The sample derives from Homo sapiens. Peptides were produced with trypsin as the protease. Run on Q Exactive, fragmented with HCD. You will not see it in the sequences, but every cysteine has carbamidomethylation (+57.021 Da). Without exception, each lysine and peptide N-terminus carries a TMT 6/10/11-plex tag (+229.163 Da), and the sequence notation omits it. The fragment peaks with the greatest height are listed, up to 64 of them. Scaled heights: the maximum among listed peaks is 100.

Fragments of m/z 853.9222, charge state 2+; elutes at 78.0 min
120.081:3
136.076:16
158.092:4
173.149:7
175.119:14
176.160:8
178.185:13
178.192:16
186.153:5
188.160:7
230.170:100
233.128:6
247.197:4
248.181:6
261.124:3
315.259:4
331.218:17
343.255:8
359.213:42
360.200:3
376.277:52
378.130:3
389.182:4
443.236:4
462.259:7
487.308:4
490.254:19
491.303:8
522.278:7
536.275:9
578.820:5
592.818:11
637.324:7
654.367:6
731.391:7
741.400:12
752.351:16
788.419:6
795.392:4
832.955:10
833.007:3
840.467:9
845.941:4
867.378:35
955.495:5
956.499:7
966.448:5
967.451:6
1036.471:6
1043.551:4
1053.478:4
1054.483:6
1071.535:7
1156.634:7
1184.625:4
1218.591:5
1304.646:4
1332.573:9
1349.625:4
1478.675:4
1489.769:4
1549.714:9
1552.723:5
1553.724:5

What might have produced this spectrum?
1) EMFDDVSYDK (confident)

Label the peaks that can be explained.
immonium F 120.081, immonium Y 136.076, intact tag 230.170, a1 331.218, b1 359.213, y1 376.277, int FDD 378.130, a2 462.259, b2 490.254, y2 491.303, b3 637.324, y3 654.367, y4 741.400, b4 752.351, y5 840.467, b5 867.378, y6 955.495, b6 966.448, b6 13C 967.451, b7 1053.478, b7 13C 1054.483

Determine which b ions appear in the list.
b1, b2, b3, b4, b5, b6 and b7.

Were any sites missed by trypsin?
No site was missed.